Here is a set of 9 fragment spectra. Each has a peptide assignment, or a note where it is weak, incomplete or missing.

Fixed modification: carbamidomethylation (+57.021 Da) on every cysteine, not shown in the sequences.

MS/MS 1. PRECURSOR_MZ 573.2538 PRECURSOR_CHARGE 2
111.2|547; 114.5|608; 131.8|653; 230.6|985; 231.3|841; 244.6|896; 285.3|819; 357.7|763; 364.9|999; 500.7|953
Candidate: no confident match

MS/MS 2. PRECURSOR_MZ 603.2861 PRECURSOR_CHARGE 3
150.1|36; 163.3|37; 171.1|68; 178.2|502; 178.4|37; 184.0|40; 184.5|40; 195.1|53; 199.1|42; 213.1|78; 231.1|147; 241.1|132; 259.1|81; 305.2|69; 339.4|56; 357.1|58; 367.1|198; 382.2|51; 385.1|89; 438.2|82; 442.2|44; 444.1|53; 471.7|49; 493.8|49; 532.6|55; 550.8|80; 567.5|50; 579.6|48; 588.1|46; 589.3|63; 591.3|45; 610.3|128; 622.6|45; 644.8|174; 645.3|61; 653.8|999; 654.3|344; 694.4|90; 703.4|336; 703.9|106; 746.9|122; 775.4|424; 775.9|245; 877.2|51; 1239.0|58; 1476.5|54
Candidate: unknown

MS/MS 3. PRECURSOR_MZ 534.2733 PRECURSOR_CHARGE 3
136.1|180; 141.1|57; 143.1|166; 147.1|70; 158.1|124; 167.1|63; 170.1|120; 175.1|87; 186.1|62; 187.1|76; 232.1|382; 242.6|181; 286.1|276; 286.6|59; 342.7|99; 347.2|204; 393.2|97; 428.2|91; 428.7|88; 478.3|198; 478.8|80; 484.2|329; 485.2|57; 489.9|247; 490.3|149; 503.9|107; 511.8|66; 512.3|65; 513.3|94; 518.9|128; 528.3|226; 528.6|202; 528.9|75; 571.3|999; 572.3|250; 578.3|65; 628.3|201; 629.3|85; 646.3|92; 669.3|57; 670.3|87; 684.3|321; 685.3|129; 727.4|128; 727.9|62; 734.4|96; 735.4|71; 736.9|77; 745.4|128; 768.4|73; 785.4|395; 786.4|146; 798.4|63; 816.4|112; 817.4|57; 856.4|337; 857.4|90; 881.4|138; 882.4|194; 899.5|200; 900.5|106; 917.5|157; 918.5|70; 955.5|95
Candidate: ES(ph)FKIQIESLQAK
Assignment confidence: 20%
Competing matches: ESFKIQIES(ph)LQAK (15%); another sequence or form (65%)
Peak identities (best match): y1 (147.1), b4²⁺ (286.6), b10²⁺ (628.3)

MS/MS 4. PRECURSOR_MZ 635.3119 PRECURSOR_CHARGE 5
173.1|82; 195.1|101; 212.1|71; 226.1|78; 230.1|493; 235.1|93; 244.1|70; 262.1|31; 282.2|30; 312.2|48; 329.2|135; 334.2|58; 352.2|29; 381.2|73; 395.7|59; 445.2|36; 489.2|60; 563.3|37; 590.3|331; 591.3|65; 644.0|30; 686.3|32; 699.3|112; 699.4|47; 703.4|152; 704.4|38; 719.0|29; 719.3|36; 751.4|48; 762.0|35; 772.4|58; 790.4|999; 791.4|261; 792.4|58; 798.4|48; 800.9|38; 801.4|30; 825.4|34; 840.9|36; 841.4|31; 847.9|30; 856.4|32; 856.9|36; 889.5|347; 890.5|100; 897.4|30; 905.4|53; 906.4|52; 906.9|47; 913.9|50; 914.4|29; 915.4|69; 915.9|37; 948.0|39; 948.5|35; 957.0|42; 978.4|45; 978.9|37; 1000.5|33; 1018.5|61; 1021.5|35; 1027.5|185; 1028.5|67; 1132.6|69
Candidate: none found

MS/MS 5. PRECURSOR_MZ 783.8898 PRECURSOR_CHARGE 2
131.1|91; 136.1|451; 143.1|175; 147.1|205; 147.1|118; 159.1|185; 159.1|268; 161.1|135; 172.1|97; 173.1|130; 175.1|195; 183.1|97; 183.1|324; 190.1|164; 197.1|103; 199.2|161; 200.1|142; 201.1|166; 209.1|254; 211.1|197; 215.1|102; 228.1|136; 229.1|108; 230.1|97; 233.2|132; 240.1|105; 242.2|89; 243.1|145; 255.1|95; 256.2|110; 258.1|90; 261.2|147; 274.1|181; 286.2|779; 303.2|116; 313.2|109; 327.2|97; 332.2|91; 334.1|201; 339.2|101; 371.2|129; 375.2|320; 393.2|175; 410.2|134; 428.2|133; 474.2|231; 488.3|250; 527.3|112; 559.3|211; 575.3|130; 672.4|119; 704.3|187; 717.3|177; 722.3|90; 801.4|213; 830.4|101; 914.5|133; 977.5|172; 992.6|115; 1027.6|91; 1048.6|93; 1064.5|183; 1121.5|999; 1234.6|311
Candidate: no peptide assigned

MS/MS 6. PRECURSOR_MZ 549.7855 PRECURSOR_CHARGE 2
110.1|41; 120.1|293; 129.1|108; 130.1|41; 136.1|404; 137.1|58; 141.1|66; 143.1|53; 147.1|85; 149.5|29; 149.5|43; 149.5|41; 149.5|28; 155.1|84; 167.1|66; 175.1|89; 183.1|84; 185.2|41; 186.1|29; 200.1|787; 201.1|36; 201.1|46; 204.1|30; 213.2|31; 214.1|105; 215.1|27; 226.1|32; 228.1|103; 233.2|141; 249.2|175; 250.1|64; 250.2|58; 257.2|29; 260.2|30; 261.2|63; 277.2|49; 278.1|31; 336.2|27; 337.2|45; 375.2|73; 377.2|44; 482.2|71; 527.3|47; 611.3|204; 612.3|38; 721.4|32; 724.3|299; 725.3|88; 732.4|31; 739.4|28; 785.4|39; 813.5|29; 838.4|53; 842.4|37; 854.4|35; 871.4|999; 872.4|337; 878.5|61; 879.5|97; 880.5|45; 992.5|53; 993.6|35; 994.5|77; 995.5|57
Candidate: KVFIQ(deam)GT(ph)PK
Assignment confidence: 99%
Competing matches: none
Mass error: +3.9 ppm
Matched intensity: 55%
Peak identities: imm. F (120.1), y1-H2O (129.1), y1 (147.1), a2 (200.1), y2-H2O (226.1), b2 (228.1), y5-H3PO4²⁺ (257.2), b3 (375.2), y4 (482.2), y5 (611.3), y5 iso1 (612.3), y6 (724.3), y6 iso1 (725.3), b7-NH3 (838.4), y7 (871.4), y7 iso1 (872.4)

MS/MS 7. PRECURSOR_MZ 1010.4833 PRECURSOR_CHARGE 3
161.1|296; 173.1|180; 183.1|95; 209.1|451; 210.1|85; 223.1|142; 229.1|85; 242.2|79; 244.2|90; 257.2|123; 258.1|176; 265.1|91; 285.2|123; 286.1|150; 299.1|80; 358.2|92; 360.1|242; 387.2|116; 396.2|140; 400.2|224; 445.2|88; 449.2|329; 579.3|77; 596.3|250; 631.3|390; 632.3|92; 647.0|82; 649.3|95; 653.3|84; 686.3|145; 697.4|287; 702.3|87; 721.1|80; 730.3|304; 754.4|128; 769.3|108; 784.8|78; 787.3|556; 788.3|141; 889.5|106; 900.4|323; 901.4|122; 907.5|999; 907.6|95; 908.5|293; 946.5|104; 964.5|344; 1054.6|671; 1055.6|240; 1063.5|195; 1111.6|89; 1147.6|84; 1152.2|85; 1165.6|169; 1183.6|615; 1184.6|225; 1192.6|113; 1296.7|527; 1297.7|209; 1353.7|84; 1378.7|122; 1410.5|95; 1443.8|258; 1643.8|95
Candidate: unassigned

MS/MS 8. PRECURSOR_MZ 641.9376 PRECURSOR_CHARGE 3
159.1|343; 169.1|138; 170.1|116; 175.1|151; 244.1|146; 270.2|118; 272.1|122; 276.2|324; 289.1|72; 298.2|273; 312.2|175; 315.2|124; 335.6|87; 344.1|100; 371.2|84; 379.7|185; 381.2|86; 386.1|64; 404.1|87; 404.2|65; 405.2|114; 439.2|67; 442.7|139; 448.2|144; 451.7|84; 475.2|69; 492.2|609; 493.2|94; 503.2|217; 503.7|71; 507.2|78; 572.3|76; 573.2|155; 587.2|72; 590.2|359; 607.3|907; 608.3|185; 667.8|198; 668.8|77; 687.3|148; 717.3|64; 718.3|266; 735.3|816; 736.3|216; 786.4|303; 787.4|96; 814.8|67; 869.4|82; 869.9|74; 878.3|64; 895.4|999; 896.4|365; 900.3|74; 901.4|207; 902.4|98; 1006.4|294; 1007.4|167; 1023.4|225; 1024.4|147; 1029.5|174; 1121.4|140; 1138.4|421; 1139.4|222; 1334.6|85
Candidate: no reliable match

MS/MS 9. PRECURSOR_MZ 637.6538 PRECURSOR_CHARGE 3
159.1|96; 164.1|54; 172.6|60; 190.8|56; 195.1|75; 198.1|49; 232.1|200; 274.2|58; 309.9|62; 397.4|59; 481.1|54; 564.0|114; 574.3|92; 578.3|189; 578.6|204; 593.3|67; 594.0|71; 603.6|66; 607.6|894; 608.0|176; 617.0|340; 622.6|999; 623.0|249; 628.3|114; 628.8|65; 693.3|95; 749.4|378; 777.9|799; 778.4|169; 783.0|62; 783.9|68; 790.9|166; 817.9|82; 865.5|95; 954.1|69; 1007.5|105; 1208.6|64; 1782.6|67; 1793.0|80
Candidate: no peptide assigned

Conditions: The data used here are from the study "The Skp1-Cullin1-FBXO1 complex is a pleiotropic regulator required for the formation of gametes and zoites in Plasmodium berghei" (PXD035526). The biological source of the sample is Plasmodium berghei anka. The fragment scans are low resolution (about ±0.5 m/z).